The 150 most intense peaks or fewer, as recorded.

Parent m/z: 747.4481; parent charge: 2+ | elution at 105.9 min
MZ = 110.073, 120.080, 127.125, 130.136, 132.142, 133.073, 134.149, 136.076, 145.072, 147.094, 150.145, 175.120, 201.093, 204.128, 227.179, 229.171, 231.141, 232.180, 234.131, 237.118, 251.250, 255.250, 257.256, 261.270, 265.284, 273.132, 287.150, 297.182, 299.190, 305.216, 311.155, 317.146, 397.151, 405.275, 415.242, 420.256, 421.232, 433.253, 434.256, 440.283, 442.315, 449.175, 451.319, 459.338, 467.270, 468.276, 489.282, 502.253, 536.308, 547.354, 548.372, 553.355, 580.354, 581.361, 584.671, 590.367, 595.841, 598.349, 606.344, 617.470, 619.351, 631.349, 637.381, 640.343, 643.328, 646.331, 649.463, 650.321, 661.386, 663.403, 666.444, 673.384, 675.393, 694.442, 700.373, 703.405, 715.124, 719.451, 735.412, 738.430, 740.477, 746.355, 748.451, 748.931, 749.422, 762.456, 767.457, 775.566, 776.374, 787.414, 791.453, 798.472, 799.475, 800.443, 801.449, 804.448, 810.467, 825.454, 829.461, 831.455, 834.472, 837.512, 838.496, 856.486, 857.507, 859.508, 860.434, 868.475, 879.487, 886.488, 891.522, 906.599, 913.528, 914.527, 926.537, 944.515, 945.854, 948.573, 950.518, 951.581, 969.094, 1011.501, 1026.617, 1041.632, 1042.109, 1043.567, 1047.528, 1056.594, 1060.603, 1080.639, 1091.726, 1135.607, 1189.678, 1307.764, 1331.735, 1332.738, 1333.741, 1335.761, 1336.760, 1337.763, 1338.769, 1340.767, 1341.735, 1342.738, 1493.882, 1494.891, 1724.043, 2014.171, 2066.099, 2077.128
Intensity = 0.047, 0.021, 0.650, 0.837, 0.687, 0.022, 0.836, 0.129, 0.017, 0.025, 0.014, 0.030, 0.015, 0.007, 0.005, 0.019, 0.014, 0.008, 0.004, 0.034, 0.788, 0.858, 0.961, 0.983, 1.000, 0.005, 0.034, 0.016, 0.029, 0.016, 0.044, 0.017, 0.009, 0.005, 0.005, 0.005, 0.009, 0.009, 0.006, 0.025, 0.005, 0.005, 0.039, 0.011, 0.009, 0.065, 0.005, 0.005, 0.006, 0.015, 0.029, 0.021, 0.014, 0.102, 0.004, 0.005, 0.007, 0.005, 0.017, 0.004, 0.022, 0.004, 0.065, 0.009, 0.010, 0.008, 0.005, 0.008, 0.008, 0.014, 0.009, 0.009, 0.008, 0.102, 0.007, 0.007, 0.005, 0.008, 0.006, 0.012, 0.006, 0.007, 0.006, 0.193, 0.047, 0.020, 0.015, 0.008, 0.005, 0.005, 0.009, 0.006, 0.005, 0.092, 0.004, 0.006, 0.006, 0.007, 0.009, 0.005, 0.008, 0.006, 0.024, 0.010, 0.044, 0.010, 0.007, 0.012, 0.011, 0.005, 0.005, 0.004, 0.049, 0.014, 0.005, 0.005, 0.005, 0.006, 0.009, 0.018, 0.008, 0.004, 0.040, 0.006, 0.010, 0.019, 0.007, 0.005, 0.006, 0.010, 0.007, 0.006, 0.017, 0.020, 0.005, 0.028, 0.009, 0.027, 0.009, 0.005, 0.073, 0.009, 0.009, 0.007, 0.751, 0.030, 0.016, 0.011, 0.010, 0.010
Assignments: [(451.32, "y1"), (580.35, "y2"), (637.38, "y3"), (800.44, "y4"), (913.53, "y5"), (1026.62, "y6"), (468.28, "b1"), (581.36, "b2"), (694.44, "b3"), (857.51, "b4"), (1043.57, "b6"), (440.28, "a1"), (666.44, "a3"), (738.43, "parent-H2O++"), (1493.88, "parent"), (136.08, "immonium Y"), (305.22, "intact tag"), (127.13, "reporter ion"), (130.14, "reporter ion"), (132.14, "reporter ion"), (134.15, "reporter ion"), (801.45, "y4 isotope"), (914.53, "y5 isotope"), (1494.89, "parent isotope")]
Match: [TMTpro]-YLLYGEK[TMTpro] (confidence 90%)
Modified residues: a TMTpro tag on the N-terminus and a TMTpro tag on K7 | Formula: C59[13C]14H114N10[15N]4O18 | Monoisotopic mass: 1492.8787 Da | Error: +2.0 ppm | Share of listed intensity explained: 43% | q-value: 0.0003 | Observed mass: 1492.882 Da | Residues the ladder does not order: none

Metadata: The sample was sourced from Cricetulus griseus. Conditions of this sample: run type: fraction series; strain: CHO-K1 GS; material: cells; extract: tryptic peptides, high pH reversed-phase fraction; fraction: fraction 3. Digest: trypsin. Instrument used: timsTOF Pro.